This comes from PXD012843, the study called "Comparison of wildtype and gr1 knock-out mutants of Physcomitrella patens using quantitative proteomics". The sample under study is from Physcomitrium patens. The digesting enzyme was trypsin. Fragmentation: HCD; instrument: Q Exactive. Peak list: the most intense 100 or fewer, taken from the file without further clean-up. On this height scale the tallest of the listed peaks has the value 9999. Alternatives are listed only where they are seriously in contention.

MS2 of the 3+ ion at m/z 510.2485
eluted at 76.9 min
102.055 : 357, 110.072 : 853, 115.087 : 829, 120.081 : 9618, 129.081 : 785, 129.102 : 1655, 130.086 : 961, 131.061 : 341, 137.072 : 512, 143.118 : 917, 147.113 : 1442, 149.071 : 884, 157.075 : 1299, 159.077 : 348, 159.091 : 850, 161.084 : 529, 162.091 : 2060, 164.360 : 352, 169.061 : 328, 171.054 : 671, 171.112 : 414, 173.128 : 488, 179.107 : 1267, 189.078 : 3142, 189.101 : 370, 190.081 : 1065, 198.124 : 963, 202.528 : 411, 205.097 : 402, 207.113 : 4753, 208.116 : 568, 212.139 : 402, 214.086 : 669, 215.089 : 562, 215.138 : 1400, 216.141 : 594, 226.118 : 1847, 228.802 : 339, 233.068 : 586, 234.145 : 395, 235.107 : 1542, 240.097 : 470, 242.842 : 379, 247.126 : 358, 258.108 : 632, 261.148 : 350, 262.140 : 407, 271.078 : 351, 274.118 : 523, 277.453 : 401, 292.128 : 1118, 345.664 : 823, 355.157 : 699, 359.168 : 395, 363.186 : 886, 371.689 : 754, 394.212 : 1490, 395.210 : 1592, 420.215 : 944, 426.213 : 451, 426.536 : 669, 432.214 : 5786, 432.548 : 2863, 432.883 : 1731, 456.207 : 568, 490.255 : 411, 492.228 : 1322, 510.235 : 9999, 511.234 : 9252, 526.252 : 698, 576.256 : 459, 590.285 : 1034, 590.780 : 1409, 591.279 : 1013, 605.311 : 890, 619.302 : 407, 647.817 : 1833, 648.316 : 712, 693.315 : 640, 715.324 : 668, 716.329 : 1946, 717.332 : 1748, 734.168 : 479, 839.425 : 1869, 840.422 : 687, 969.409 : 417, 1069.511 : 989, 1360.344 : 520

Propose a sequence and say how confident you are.
FSPQETPHIETDK
Conf.: 99%

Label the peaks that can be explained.
102.055,imm. E
110.072,imm. H
120.081,imm. F
129.102,y1-H2O
130.086,y1-NH3
147.113,y1
207.113,a2
208.116,a2 M+1
235.107,b2
262.140,y2
355.157,int PQE
363.186,y3
371.689,y6²⁺
420.215,y7²⁺
432.214,y11³⁺
432.548,y11³⁺ M+1
432.883,y11³⁺ M+2
456.207,int PQET
492.228,y4
526.252,y9-H2O²⁺
590.285,y10-H2O²⁺
590.780,y10-NH3²⁺
591.279,y10-NH3²⁺ M+1
605.311,y5
647.817,y11²⁺
648.316,y11²⁺ M+1
693.315,int PHIETD
839.425,y7
840.422,y7 M+1
1069.511,y9